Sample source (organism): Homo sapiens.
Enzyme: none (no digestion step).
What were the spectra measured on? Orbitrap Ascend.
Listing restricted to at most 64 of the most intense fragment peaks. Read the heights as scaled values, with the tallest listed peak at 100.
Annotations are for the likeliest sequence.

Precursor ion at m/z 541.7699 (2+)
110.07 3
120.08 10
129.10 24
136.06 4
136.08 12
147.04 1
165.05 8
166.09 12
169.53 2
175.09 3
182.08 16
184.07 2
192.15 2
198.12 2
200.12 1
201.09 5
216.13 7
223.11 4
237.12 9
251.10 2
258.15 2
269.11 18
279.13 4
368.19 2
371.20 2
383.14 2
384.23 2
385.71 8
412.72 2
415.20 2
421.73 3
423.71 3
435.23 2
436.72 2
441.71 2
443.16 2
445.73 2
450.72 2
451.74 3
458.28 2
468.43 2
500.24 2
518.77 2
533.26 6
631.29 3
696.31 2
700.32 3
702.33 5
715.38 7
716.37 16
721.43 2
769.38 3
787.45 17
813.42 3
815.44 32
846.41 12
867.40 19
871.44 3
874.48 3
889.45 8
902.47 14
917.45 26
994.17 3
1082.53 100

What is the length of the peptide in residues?
The peptide is 9 residues long.

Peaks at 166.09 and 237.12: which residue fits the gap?
The spacing comes out at 71.03. That corresponds to alanine (A), residue mass 71.04.

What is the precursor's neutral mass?
The m/z less the proton mass (1.00728), all multiplied by 2, is 1081.525 Da.

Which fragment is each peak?
166.09 = y1 | 237.12 = y2 | 867.40 = y7 | 216.13 = b2 | 458.28 = b4 | 715.38 = b6 | 846.41 = b7 | 423.71 = b7²⁺ | 917.45 = b8 | 198.12 = b2-H2O | 415.20 = b7-NH3²⁺ | 450.72 = b8-NH3²⁺ | 889.45 = a8 | 533.26 = parent-NH3²⁺ | 1082.53 = parent | 371.20 = NKQ internal | 500.24 = NKQE internal | 120.08 = F immonium

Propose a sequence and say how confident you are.
SKNKQEMAF
Chance of being right: 98%

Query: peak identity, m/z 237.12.
The peak at m/z 237.12 is the ion y2, which here means the last 2 residues (AF), charge 1+.

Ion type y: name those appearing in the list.
y1, y2 and y7.

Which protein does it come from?
DNA topoisomerase 2-alpha (TOP2A, P11388), residues 581 to 589.